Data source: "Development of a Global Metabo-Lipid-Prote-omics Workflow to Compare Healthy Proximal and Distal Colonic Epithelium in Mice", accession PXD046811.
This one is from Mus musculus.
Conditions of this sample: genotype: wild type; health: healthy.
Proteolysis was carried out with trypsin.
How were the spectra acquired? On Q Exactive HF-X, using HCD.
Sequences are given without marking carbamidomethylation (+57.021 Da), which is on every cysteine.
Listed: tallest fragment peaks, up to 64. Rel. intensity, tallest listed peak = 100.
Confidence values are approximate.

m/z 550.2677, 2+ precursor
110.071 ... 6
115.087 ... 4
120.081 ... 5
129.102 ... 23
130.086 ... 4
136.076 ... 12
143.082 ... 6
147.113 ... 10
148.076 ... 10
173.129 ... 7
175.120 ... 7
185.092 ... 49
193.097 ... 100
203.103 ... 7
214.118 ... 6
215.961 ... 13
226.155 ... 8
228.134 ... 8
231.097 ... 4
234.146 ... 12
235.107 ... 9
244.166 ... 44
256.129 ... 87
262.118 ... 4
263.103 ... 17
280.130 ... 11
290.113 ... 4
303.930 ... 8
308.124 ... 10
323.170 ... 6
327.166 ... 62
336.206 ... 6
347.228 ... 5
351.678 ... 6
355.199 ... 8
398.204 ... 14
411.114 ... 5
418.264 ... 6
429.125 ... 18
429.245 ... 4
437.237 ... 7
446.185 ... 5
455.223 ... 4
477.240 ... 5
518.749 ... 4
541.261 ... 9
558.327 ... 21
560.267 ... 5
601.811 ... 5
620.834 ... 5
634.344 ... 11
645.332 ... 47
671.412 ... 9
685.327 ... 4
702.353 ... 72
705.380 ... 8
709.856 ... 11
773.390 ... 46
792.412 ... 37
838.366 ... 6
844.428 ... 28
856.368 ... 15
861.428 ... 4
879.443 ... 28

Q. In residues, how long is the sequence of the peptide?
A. Peptide length = 10 residues.

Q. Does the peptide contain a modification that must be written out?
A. Yes, the peptide carries cyclisation to pyroglutamate on the N-terminus.

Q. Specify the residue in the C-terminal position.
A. K, that is, lysine.

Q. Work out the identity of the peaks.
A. 147.113: y1 +K; 244.166: y2 +P; 558.327: y5 +GKE; 671.412: y6 +L; 336.206: y6^2; 437.237: y8^2 +SD; 429.125: b4; 856.368: b8; 129.102: y1-H2O; 130.086: y1-NH3; 226.155: y2-H2O; 355.199: y3-H2O; 411.114: b4-H2O; 838.366: b8-H2O; 541.261: precursor-H2O^2

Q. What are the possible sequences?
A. [Gln->pyro-Glu]-QDSDLGKEPK
Match confidence: 99%